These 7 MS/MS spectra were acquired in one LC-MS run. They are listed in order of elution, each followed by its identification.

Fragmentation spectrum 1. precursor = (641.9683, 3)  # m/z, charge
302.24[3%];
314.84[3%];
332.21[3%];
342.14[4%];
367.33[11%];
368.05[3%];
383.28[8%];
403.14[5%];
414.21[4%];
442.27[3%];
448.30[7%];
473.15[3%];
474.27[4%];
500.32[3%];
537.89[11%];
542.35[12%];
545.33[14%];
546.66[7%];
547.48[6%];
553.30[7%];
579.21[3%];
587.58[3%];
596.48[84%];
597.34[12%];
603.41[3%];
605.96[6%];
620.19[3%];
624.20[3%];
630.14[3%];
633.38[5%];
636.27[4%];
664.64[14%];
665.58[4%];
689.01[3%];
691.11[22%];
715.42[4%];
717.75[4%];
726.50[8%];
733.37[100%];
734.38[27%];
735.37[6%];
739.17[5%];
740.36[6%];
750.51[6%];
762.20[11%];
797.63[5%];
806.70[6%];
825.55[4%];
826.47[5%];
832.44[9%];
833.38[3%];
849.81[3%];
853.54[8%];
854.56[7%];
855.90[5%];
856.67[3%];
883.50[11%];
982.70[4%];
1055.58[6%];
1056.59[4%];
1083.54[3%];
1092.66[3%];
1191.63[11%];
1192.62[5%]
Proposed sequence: RC(cam)DVPVFSMVPGMGTDR - 90%
PTMs: carbamidomethylation on C2; Formula: C80H130N24O25S3; Cleavages seen: 4 of 16; Species: Cutibacterium granulosum; Order not shown by the fragments: R1-M9, P11-G12, G14-R17
Explained peaks:
302.24[3%] "none";
314.84[3%] "none";
332.21[3%] "none";
342.14[4%] "none";
367.33[11%] "y(7)^2+";
368.05[3%] "none";
383.28[8%] "none";
403.14[5%] "none";
414.21[4%] "b(3)-18";
442.27[3%] "none";
448.30[7%] "y(4)";
473.15[3%] "none";
474.27[4%] "none";
500.32[3%] "none";
537.89[11%] "b(9)-18^2+";
542.35[12%] "none";
545.33[14%] "none";
546.66[7%] "none";
547.48[6%] "none";
553.30[7%] "none";
579.21[3%] "y(5)";
587.58[3%] "none";
596.48[84%] "b(10)^2+";
597.34[12%] "none";
603.41[3%] "none";
605.96[6%] "none";
620.19[3%] "none";
624.20[3%] "none";
630.14[3%] "none";
633.38[5%] "none";
636.27[4%] "none";
664.64[14%] "b(12)-18^2+";
665.58[4%] "none";
689.01[3%] "none";
691.11[22%] "none";
715.42[4%] "y(7)-18";
717.75[4%] "none";
726.50[8%] "none";
733.37[100%] "y(7)";
734.38[27%] "y(7) iso1";
735.37[6%] "none";
739.17[5%] "none";
740.36[6%] "none";
750.51[6%] "none";
762.20[11%] "none";
797.63[5%] "none";
806.70[6%] "none";
825.55[4%] "none";
826.47[5%] "none";
832.44[9%] "y(8)";
833.38[3%] "y(8) iso1";
849.81[3%] "none";
853.54[8%] "none";
854.56[7%] "none";
855.90[5%] "none";
856.67[3%] "none";
883.50[11%] "none";
982.70[4%] "none";
1055.58[6%] "none";
1056.59[4%] "none";
1083.54[3%] "none";
1092.66[3%] "b(9)";
1191.63[11%] "b(10)";
1192.62[5%] "b(10) iso1"

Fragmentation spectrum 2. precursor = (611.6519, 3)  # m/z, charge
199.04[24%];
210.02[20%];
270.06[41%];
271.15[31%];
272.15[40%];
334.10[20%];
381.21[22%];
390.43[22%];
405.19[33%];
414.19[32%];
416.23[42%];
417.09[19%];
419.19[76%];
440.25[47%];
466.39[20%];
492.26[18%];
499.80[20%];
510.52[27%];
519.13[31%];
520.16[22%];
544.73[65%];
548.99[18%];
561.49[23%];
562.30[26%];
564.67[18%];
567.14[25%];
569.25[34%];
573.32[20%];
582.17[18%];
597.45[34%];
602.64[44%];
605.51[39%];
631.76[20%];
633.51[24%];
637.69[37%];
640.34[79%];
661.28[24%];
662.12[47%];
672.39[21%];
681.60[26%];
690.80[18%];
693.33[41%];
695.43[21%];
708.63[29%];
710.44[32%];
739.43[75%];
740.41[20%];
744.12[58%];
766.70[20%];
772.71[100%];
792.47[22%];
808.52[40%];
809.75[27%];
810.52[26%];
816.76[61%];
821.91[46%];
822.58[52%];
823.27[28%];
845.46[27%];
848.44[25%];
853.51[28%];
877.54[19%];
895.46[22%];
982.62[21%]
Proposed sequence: HDVTAWLSAIVAEQHR - 99%
PTMs: none; Formula: C81H125N25O24; Cleavages seen: 7 of 15; Species: Cutibacterium granulosum; Order not shown by the fragments: D2-T4, A5-W6, L7-I10, Q14-R16
Explained peaks:
199.04[24%] "none";
210.02[20%] "none";
270.06[41%] "none";
271.15[31%] "none";
272.15[40%] "none";
334.10[20%] "b(3)-18";
381.21[22%] "none";
390.43[22%] "none";
405.19[33%] "none";
414.19[32%] "none";
416.23[42%] "none";
417.09[19%] "none";
419.19[76%] "none";
440.25[47%] "y(3)";
466.39[20%] "none";
492.26[18%] "none";
499.80[20%] "none";
510.52[27%] "none";
519.13[31%] "none";
520.16[22%] "none";
544.73[65%] "none";
548.99[18%] "none";
561.49[23%] "none";
562.30[26%] "y(10)^2+";
564.67[18%] "none";
567.14[25%] "none";
569.25[34%] "y(4)";
573.32[20%] "none";
582.17[18%] "none";
597.45[34%] "b(11)^2+";
602.64[44%] "none";
605.51[39%] "none";
631.76[20%] "none";
633.51[24%] "none";
637.69[37%] "none";
640.34[79%] "y(5)";
661.28[24%] "none";
662.12[47%] "none";
672.39[21%] "none";
681.60[26%] "none";
690.80[18%] "y(12)^2+";
693.33[41%] "none";
695.43[21%] "none";
708.63[29%] "none";
710.44[32%] "b(6)";
739.43[75%] "y(6)";
740.41[20%] "y(6) iso1";
744.12[58%] "none";
766.70[20%] "none";
772.71[100%] "none";
792.47[22%] "none";
808.52[40%] "none";
809.75[27%] "none";
810.52[26%] "none";
816.76[61%] "none";
821.91[46%] "none";
822.58[52%] "none";
823.27[28%] "none";
845.46[27%] "none";
848.44[25%] "y(15)^2+";
853.51[28%] "none";
877.54[19%] "none";
895.46[22%] "none";
982.62[21%] "none"

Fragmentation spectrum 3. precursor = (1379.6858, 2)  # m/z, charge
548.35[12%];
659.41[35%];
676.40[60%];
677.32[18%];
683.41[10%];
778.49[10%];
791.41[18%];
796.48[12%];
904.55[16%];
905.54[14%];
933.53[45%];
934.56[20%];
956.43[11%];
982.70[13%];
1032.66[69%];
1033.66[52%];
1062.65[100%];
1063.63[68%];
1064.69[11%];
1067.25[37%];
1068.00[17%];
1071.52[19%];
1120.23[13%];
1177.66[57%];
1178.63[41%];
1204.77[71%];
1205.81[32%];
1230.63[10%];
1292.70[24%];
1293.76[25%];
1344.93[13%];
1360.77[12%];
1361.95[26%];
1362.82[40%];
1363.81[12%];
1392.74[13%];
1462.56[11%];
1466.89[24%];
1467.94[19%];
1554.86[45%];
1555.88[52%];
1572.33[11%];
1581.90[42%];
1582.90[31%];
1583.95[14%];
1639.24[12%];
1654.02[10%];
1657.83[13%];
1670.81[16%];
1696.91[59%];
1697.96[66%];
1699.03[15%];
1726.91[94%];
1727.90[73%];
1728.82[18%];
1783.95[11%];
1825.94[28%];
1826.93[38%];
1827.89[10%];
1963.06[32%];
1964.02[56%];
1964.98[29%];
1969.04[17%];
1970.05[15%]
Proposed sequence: GQIVIDGIHVGDYVDDSALDQSQSVK - 99%
PTMs: none; Formula: C118H188N32O44; Cleavages seen: 15 of 25; Species: Cutibacterium granulosum; Order not shown by the fragments: G1-I3, V4-D6, G11-D12, Y13-V14, S22-K26
Explained peaks:
548.35[12%] "y(5)";
659.41[35%] "y(6)-17";
676.40[60%] "y(6)";
677.32[18%] "y(6) iso1";
683.41[10%] "b(7)";
778.49[10%] "none";
791.41[18%] "y(7)";
796.48[12%] "b(8)";
904.55[16%] "y(8)";
905.54[14%] "none";
933.53[45%] "b(9)";
934.56[20%] "b(9) iso1";
956.43[11%] "none";
982.70[13%] "none";
1032.66[69%] "b(10)";
1033.66[52%] "b(10) iso1";
1062.65[100%] "y(10)";
1063.63[68%] "y(10) iso1";
1064.69[11%] "none";
1067.25[37%] "y(20)^2+";
1068.00[17%] "none";
1071.52[19%] "none";
1120.23[13%] "none";
1177.66[57%] "y(11)";
1178.63[41%] "y(11) iso1";
1204.77[71%] "b(12)";
1205.81[32%] "b(12) iso1";
1230.63[10%] "y(23)^2+";
1292.70[24%] "y(12)";
1293.76[25%] "y(12) iso1";
1344.93[13%] "none";
1360.77[12%] "none";
1361.95[26%] "none";
1362.82[40%] "none";
1363.81[12%] "none";
1392.74[13%] "none";
1462.56[11%] "none";
1466.89[24%] "b(14)";
1467.94[19%] "b(14) iso1";
1554.86[45%] "y(14)";
1555.88[52%] "y(14) iso1";
1572.33[11%] "none";
1581.90[42%] "b(15)";
1582.90[31%] "b(15) iso1";
1583.95[14%] "none";
1639.24[12%] "none";
1654.02[10%] "none";
1657.83[13%] "none";
1670.81[16%] "none";
1696.91[59%] "b(16)";
1697.96[66%] "b(16) iso1";
1699.03[15%] "none";
1726.91[94%] "y(16)";
1727.90[73%] "y(16) iso1";
1728.82[18%] "none";
1783.95[11%] "b(17)";
1825.94[28%] "y(17)";
1826.93[38%] "none";
1827.89[10%] "none";
1963.06[32%] "y(18)";
1964.02[56%] "none";
1964.98[29%] "none";
1969.04[17%] "none";
1970.05[15%] "none"

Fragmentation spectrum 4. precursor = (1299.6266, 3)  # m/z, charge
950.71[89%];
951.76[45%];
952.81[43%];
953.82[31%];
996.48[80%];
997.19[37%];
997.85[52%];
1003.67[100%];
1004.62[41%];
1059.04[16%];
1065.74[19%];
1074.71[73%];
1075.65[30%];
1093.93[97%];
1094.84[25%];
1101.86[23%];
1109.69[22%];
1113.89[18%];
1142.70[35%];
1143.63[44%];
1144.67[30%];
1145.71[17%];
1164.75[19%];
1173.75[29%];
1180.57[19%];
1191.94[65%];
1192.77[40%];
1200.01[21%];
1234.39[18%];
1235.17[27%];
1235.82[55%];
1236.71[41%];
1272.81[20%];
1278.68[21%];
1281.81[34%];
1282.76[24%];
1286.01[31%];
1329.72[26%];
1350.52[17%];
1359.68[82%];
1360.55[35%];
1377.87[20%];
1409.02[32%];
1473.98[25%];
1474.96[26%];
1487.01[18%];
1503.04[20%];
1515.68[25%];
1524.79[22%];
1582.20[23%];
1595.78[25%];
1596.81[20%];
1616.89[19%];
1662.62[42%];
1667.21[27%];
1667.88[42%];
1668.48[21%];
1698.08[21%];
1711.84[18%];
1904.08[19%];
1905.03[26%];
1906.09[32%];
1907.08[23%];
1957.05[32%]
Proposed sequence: GM(ox)LDAAC(cam)C(cam)GEVFTSPVPDQVMAATHAVDGGAGVLHIVK - 90%
PTMs: oxidation on M2, carbamidomethylation on C7 and carbamidomethylation on C8; Formula: C166H266N46O54S4; Cleavages seen: 13 of 37; Order not shown by the fragments: G1-C7, C8-E10, P15-V16, P17-A23, T24-H25, G30-K38
Explained peaks:
950.71[89%] "y(10)";
951.76[45%] "y(10) iso1";
952.81[43%] "none";
953.82[31%] "none";
996.48[80%] "none";
997.19[37%] "none";
997.85[52%] "none";
1003.67[100%] "none";
1004.62[41%] "none";
1059.04[16%] "none";
1065.74[19%] "y(11)";
1074.71[73%] "none";
1075.65[30%] "none";
1093.93[97%] "y(22)^2+";
1094.84[25%] "none";
1101.86[23%] "none";
1109.69[22%] "none";
1113.89[18%] "none";
1142.70[35%] "none";
1143.63[44%] "none";
1144.67[30%] "none";
1145.71[17%] "none";
1164.75[19%] "y(12)";
1173.75[29%] "none";
1180.57[19%] "b(11)";
1191.94[65%] "y(24)^2+";
1192.77[40%] "none";
1200.01[21%] "none";
1234.39[18%] "none";
1235.17[27%] "y(25)^2+";
1235.82[55%] "y(13)";
1236.71[41%] "y(13) iso1";
1272.81[20%] "none";
1278.68[21%] "none";
1281.81[34%] "none";
1282.76[24%] "none";
1286.01[31%] "y(26)^2+";
1329.72[26%] "none";
1350.52[17%] "y(27)-18^2+";
1359.68[82%] "y(27)^2+";
1360.55[35%] "none";
1377.87[20%] "none";
1409.02[32%] "y(28)^2+";
1473.98[25%] "y(15)";
1474.96[26%] "none";
1487.01[18%] "none";
1503.04[20%] "b(29)^2+";
1515.68[25%] "b(14)";
1524.79[22%] "none";
1582.20[23%] "y(31)^2+";
1595.78[25%] "none";
1596.81[20%] "none";
1616.89[19%] "none";
1662.62[42%] "none";
1667.21[27%] "none";
1667.88[42%] "none";
1668.48[21%] "none";
1698.08[21%] "none";
1711.84[18%] "b(16)";
1904.08[19%] "none";
1905.03[26%] "none";
1906.09[32%] "none";
1907.08[23%] "none";
1957.05[32%] "none"

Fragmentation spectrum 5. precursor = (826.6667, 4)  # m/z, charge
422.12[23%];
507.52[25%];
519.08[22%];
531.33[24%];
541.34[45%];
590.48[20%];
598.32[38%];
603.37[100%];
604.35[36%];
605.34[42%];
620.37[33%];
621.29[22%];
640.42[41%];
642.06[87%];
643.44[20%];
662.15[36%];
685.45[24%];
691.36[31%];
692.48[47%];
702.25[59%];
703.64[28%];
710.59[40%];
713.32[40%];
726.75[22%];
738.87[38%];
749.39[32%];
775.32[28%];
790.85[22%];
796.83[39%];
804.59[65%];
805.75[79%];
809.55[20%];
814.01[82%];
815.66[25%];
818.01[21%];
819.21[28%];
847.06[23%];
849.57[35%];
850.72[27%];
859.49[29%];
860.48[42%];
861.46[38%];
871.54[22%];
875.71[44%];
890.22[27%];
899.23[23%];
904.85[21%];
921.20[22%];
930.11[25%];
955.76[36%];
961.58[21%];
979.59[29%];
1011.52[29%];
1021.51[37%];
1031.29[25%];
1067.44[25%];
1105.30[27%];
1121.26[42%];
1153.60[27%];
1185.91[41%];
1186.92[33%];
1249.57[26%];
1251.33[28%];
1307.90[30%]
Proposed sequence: HLGQAIALMEDSELVAETLGEHVFDYFLR - 90%
PTMs: none; Formula: C149H227N37O46S; Cleavages seen: 8 of 28; Order not shown by the fragments: H1-I6, L8-D11, S12-E17, T18-L19, G20-V23, Y26-R29
Explained peaks:
422.12[23%] "none";
507.52[25%] "none";
519.08[22%] "none";
531.33[24%] "none";
541.34[45%] "none";
590.48[20%] "b(11)^2+";
598.32[38%] "y(4)";
603.37[100%] "none";
604.35[36%] "none";
605.34[42%] "none";
620.37[33%] "b(6)";
621.29[22%] "none";
640.42[41%] "none";
642.06[87%] "y(10)^2+";
643.44[20%] "none";
662.15[36%] "none";
685.45[24%] "none";
691.36[31%] "b(7)";
692.48[47%] "none";
702.25[59%] "none";
703.64[28%] "none";
710.59[40%] "none";
713.32[40%] "y(5)";
726.75[22%] "none";
738.87[38%] "none";
749.39[32%] "none";
775.32[28%] "none";
790.85[22%] "none";
796.83[39%] "none";
804.59[65%] "b(15)^2+ or b(8)";
805.75[79%] "none";
809.55[20%] "none";
814.01[82%] "none";
815.66[25%] "b(23)^3+";
818.01[21%] "none";
819.21[28%] "none";
847.06[23%] "none";
849.57[35%] "none";
850.72[27%] "none";
859.49[29%] "none";
860.48[42%] "y(6)";
861.46[38%] "none";
871.54[22%] "none";
875.71[44%] "none";
890.22[27%] "none";
899.23[23%] "none";
904.85[21%] "b(17)^2+";
921.20[22%] "none";
930.11[25%] "none";
955.76[36%] "none";
961.58[21%] "none";
979.59[29%] "none";
1011.52[29%] "b(19)^2+";
1021.51[37%] "none";
1031.29[25%] "none";
1067.44[25%] "none";
1105.30[27%] "none";
1121.26[42%] "none";
1153.60[27%] "none";
1185.91[41%] "none";
1186.92[33%] "none";
1249.57[26%] "b(12)-17";
1251.33[28%] "none";
1307.90[30%] "none"

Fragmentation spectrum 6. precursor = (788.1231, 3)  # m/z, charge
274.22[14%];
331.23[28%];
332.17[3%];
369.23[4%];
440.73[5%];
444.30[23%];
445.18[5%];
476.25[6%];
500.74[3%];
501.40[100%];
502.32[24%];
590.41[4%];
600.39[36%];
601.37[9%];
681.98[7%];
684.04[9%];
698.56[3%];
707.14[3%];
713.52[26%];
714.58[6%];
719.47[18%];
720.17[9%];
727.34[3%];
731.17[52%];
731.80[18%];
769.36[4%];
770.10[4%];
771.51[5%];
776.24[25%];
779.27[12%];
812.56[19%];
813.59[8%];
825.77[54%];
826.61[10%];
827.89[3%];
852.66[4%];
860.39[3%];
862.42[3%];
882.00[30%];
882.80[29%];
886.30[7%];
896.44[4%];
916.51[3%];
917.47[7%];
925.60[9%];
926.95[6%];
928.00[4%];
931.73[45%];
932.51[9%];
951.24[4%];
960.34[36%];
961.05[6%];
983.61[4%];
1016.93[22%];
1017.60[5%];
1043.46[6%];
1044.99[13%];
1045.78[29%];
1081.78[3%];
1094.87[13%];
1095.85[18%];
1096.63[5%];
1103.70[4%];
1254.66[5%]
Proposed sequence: LIGVC(cam)GEAAGDPLLALVLVGLGVR - 90%
PTMs: carbamidomethylation on C5; Formula: C106H184N28O30S; Cleavages seen: 10 of 23; Order not shown by the fragments: L1-D11, P12-L14, L18-V19
Explained peaks:
274.22[14%] "y(2)";
331.23[28%] "y(3)";
332.17[3%] "none";
369.23[4%] "none";
440.73[5%] "none";
444.30[23%] "y(4)";
445.18[5%] "y(4) iso1";
476.25[6%] "none";
500.74[3%] "none";
501.40[100%] "y(5)";
502.32[24%] "y(5) iso1";
590.41[4%] "none";
600.39[36%] "y(6) or b(6)";
601.37[9%] "none";
681.98[7%] "none";
684.04[9%] "b(14)^2+";
698.56[3%] "none";
707.14[3%] "none";
713.52[26%] "y(7)";
714.58[6%] "y(7) iso1";
719.47[18%] "b(15)^2+";
720.17[9%] "none";
727.34[3%] "none";
731.17[52%] "none";
731.80[18%] "none";
769.36[4%] "none";
770.10[4%] "none";
771.51[5%] "none";
776.24[25%] "b(16)^2+";
779.27[12%] "none";
812.56[19%] "y(8)";
813.59[8%] "y(8) iso1";
825.77[54%] "b(17)^2+";
826.61[10%] "none";
827.89[3%] "none";
852.66[4%] "none";
860.39[3%] "none";
862.42[3%] "none";
882.00[30%] "y(18)^2+ or b(18)^2+";
882.80[29%] "none";
886.30[7%] "none";
896.44[4%] "none";
916.51[3%] "none";
917.47[7%] "none";
925.60[9%] "y(9)";
926.95[6%] "none";
928.00[4%] "none";
931.73[45%] "b(19)^2+";
932.51[9%] "none";
951.24[4%] "b(20)-18^2+";
960.34[36%] "b(20)^2+";
961.05[6%] "none";
983.61[4%] "none";
1016.93[22%] "b(21)^2+";
1017.60[5%] "none";
1043.46[6%] "b(11)";
1044.99[13%] "b(22)^2+";
1045.78[29%] "none";
1081.78[3%] "none";
1094.87[13%] "b(23)^2+";
1095.85[18%] "none";
1096.63[5%] "none";
1103.70[4%] "none";
1254.66[5%] "none"

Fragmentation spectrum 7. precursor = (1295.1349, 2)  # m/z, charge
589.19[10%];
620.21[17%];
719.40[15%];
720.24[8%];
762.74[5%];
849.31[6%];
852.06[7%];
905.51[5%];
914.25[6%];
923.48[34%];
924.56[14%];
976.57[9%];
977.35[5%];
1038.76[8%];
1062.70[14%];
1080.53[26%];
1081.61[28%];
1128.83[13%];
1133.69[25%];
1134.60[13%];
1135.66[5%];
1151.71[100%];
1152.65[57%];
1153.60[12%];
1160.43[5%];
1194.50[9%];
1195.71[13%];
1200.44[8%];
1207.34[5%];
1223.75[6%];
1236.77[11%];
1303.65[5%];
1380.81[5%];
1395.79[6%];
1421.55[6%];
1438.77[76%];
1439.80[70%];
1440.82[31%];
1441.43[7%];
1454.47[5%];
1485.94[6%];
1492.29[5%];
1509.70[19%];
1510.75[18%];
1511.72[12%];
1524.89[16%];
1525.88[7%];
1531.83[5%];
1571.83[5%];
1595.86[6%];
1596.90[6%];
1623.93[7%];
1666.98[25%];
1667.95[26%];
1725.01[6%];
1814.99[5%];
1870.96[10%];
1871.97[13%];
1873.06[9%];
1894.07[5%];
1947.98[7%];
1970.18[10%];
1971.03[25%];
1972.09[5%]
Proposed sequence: LIGLGEGPDDLAPFEAAGFVDGLMGQ - 90%
PTMs: none; Formula: C116H177N27O38S; Cleavages seen: 8 of 25; Species: Cutibacterium granulosum; Order not shown by the fragments: L1-L11, P13-F14, G18-F19, D21-Q26
Explained peaks:
589.19[10%] "none";
620.21[17%] "y(6)";
719.40[15%] "y(7)";
720.24[8%] "y(7) iso1";
762.74[5%] "none";
849.31[6%] "y(8)-17";
852.06[7%] "none";
905.51[5%] "y(9)-18";
914.25[6%] "none";
923.48[34%] "y(9)";
924.56[14%] "y(9) iso1";
976.57[9%] "y(10)-18";
977.35[5%] "none";
1038.76[8%] "none";
1062.70[14%] "b(11)-18";
1080.53[26%] "b(11)";
1081.61[28%] "none";
1128.83[13%] "none";
1133.69[25%] "b(12)-18";
1134.60[13%] "b(12)-18 iso1";
1135.66[5%] "none";
1151.71[100%] "b(12)";
1152.65[57%] "b(12) iso1";
1153.60[12%] "none";
1160.43[5%] "none";
1194.50[9%] "y(12)";
1195.71[13%] "none";
1200.44[8%] "none";
1207.34[5%] "none";
1223.75[6%] "none";
1236.77[11%] "none";
1303.65[5%] "none";
1380.81[5%] "none";
1395.79[6%] "b(14)";
1421.55[6%] "y(14)-17";
1438.77[76%] "y(14)";
1439.80[70%] "y(14) iso1";
1440.82[31%] "none";
1441.43[7%] "none";
1454.47[5%] "none";
1485.94[6%] "none";
1492.29[5%] "none";
1509.70[19%] "y(15)";
1510.75[18%] "y(15) iso1";
1511.72[12%] "none";
1524.89[16%] "b(15)";
1525.88[7%] "b(15) iso1";
1531.83[5%] "none";
1571.83[5%] "none";
1595.86[6%] "b(16)";
1596.90[6%] "b(16) iso1";
1623.93[7%] "none";
1666.98[25%] "b(17)";
1667.95[26%] "b(17) iso1";
1725.01[6%] "none";
1814.99[5%] "none";
1870.96[10%] "b(19)";
1871.97[13%] "b(19) iso1";
1873.06[9%] "none";
1894.07[5%] "none";
1947.98[7%] "none";
1970.18[10%] "b(20)";
1971.03[25%] "none";
1972.09[5%] "none"

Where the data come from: Derived from Cutibacterium granulosum DSM 20700. Proteolysis was carried out with trypsin. The peptide ions were fragmented by CID; the mass spectrometer was Orbitrap Fusion Lumos. Fragments were measured at unit resolution, so match them within 0.5 m/z.